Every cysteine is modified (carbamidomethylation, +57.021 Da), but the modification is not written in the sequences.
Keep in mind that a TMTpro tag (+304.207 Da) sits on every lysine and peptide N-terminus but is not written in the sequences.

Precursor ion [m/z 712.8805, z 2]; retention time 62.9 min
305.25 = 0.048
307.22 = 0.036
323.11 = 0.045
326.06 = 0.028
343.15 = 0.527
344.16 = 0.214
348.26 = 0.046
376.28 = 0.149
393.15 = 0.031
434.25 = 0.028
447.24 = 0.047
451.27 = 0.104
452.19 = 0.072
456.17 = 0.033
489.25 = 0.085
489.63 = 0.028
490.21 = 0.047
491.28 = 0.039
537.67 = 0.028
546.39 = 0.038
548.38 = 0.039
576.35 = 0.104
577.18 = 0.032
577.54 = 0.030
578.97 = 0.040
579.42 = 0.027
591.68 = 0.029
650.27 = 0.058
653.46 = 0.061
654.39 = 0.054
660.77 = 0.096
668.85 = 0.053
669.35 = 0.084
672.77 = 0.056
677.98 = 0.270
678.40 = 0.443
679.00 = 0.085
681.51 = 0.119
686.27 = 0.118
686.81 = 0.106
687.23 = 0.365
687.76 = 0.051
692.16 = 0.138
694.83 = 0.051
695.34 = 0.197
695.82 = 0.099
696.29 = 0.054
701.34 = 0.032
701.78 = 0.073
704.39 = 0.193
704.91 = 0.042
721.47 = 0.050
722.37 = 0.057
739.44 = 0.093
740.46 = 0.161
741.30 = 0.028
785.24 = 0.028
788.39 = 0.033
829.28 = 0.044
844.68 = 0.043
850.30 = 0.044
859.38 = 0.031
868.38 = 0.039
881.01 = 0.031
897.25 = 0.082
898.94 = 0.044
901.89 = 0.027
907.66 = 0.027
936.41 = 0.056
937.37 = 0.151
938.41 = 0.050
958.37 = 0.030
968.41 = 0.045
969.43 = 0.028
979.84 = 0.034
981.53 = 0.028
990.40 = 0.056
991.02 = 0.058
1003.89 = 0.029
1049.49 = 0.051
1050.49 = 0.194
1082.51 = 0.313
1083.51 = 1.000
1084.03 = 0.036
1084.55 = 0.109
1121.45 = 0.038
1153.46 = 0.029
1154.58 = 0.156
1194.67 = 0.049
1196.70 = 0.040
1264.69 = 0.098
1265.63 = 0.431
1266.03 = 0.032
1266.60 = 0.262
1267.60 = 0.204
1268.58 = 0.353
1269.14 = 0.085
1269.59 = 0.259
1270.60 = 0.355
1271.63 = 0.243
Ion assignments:
343.15	y3 +APR
686.27	y6 +PMD
936.41	y8 +SY
1049.49	y9 +L
376.28	b1 +A
489.25	b2 +L
576.35	b3 +S
739.44	b4 +Y
1082.51	b7 +PMD
1153.46	b8 +A
669.35	y6-NH3
721.47	b4-H2O
348.26	a1
548.38	a3
577.18	b3 iso1
Candidates, best first:
- ALSYPMDAPR (near certain)
Modified residues: only the fixed ones; Precursor mass error: +0.7 ppm; Explained intensity: 17%; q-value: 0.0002; Protein's organism: Streptomyces formicae; Order not fixed by the main ion series: P5-D7, P9-R10

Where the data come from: Sample organism: Streptomyces formicae. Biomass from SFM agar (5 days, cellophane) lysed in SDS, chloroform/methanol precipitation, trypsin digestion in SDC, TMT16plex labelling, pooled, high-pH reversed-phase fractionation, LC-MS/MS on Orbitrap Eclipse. The sample: material: whole-cell biomass; medium: SFM agar; time: 5 days growth. The digest was prepared with trypsin. Peptides were fragmented with CID and the spectra were recorded on Orbitrap Eclipse. Expect fragment mass errors of up to 0.5 m/z.